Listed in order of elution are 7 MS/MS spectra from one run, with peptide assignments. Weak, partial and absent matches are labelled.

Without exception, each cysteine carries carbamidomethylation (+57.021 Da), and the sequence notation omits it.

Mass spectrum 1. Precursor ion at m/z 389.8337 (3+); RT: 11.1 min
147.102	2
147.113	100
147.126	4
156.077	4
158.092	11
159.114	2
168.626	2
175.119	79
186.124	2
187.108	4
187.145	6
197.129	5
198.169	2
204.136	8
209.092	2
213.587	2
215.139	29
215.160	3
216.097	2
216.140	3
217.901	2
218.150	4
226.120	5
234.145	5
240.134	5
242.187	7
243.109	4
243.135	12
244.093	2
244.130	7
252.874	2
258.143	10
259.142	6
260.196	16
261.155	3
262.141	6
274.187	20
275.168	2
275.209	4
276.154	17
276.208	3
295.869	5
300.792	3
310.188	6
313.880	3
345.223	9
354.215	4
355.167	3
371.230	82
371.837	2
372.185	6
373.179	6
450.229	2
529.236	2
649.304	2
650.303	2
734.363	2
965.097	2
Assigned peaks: no ion series assigned
Proposed sequence: none found

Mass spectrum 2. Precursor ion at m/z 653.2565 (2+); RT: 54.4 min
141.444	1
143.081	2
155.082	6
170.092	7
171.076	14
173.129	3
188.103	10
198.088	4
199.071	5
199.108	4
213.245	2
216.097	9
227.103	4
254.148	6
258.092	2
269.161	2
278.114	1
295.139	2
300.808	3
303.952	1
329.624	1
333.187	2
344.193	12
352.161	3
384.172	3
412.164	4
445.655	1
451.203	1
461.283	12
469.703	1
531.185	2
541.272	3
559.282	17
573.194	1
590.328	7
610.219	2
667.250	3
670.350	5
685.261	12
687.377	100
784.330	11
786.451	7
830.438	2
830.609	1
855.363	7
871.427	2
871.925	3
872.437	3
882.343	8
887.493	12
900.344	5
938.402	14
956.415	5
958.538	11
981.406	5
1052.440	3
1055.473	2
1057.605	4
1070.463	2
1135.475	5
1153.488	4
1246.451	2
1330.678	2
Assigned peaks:
ion	m/z
b8	882.34
Proposed sequence: YSAPCSTDYGNA, 50%

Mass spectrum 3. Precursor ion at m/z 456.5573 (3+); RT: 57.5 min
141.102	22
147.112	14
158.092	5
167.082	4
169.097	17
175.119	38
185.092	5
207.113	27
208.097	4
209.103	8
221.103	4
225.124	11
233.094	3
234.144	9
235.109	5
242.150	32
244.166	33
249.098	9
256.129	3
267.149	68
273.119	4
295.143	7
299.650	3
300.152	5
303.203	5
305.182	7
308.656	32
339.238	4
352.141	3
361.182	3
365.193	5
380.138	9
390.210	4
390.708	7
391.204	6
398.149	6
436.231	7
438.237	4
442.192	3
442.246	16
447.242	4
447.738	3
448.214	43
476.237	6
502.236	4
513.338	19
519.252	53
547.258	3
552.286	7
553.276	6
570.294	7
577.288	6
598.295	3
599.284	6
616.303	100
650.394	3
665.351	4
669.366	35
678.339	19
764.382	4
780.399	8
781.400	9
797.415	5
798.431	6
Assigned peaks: no ion series assigned
Proposed sequence: unknown

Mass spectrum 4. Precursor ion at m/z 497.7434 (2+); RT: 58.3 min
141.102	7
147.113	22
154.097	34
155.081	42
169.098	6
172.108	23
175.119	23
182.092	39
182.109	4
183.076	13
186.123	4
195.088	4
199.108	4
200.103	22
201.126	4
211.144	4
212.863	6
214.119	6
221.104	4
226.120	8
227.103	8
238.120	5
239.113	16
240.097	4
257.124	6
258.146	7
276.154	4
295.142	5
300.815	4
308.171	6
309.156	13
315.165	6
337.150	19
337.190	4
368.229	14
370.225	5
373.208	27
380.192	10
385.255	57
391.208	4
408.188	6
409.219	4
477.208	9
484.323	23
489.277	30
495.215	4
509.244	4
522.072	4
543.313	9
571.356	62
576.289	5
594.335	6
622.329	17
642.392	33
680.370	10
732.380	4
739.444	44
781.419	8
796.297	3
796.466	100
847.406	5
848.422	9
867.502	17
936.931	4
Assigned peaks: no ion series assigned
Proposed sequence: unassigned
Several fragments fit a peptide of similar m/z: QAGPASVPLR (2+, m/z 498.28): y1 175.12, b2 200.10, b3 257.12, y3 385.26, y4 484.32, y5 571.36, y6 642.39, y7 739.44, y8 796.47, y9 867.50

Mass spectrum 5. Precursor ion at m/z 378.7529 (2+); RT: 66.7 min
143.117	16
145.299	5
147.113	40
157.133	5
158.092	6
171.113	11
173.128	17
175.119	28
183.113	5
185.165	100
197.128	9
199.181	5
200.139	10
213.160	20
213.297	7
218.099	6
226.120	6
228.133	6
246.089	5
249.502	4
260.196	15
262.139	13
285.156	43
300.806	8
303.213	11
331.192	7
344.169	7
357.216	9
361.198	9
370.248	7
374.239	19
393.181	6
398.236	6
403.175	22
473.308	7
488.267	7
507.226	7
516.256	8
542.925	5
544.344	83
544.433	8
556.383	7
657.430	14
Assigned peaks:
ion	m/z
y1	147.11
y2	260.20
y3	374.24
y4	473.31
y5	544.34
y6	657.43
b2	213.16
y3-NH3	357.22
a2	185.17
internal AV-CO	143.12
internal AV	171.11
internal NL-CO	200.14
internal NL	228.13
internal AVN	285.16
internal IAVN	398.24
Proposed sequence: VIAVNLK, 95%
Theoretical neutral mass: 755.4905 Da
Share of listed intensity explained: 62%
Bond coverage: 6 of 6

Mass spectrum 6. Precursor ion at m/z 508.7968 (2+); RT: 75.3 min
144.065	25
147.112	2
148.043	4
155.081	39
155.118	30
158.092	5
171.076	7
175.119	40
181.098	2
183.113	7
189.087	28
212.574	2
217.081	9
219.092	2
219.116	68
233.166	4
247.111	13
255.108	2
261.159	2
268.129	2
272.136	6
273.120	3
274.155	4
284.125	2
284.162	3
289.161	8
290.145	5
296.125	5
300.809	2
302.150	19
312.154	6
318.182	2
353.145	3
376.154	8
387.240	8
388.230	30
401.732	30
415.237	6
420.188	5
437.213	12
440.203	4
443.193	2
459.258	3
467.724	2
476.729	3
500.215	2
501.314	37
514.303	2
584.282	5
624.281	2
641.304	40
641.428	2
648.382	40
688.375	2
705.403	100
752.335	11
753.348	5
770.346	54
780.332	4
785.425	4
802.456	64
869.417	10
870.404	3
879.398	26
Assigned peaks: no ion series assigned
Proposed sequence: unassigned
Several fragments fit a peptide of similar m/z: M[+15.9949]VEGFFDR (2+, m/z 508.73): y1 175.12, b2 247.11, y2 290.15, b3 376.15, y3 437.21, y4 584.28, y5 641.30, y6 770.35, y7 869.42

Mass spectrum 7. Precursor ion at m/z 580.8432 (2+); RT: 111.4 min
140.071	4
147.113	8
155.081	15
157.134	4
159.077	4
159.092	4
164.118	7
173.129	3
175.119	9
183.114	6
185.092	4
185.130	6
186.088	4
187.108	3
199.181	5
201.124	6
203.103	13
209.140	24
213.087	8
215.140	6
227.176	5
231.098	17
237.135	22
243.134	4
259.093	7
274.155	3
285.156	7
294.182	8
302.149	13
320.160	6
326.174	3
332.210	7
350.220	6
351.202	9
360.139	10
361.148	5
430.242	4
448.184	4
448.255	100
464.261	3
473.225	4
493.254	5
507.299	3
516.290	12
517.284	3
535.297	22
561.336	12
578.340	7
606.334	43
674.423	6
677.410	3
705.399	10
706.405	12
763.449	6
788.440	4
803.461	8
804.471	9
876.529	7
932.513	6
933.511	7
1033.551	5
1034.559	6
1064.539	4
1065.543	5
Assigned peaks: no ion series assigned
Proposed sequence: unknown
Several fragments fit a peptide of similar m/z: HVIGGAAVTEEIIPGFK (3+, m/z 579.99): y1 147.11, b2 237.14, y2 294.18, b3 350.22, y3 351.20, y4 448.26, b5 464.26, b6 535.30, y5 561.34, b7 606.33, y6 674.42, y7 803.46, y8 932.51, y9 1033.55, b11 1064.54

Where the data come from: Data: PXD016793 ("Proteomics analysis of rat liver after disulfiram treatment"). The sample was taken from Rattus norvegicus. Conditions of this sample: strain: Sprague-Dawley; material: liver; treatment: none (standard diet alone); dose: 0 mg/kg body weight; medium: standard diet; time: 12 weeks. Digested with trypsin. Fragmentation: HCD; instrument: Q Exactive.